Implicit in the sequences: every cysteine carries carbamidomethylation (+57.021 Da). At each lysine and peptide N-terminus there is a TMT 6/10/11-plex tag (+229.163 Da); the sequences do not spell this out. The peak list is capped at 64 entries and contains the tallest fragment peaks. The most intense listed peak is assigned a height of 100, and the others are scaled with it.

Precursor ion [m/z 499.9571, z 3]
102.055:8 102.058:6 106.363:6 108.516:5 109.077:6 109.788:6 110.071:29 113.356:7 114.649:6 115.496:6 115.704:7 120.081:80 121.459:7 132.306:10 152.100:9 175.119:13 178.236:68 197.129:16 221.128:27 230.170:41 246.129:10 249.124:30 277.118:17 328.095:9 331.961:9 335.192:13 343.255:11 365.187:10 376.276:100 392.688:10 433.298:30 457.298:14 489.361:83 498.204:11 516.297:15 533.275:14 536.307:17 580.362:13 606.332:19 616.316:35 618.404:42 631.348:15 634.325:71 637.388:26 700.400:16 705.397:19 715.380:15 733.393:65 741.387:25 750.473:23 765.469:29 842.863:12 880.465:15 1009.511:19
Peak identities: 376.276 y1, 489.361 y2, 618.404 y3, 765.469 y4, 533.275 b3, 634.325 b4, 733.393 b5, 880.465 b6, 1009.511 b7, 616.316 b4-H2O, 715.380 b5-H2O, 606.332 a4, 705.397 a5, 249.124 FE-CO internal, 277.118 FE internal, 102.055 Imm-E, 120.081 Imm-F, 230.170 tag ion
Candidates:
  ESSTVFELK (0.99)
Matched intensity: 57% | Bonds covered: 6 of 8 | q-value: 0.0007 | Organism: Felis catus | Precursor neutral mass: 1496.849 Da

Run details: In terms of species, the sample is from Felis catus. Conditions of this sample: material: kidney medulla. Peptides were produced with trypsin as the protease. Data acquired on Orbitrap Fusion Lumos.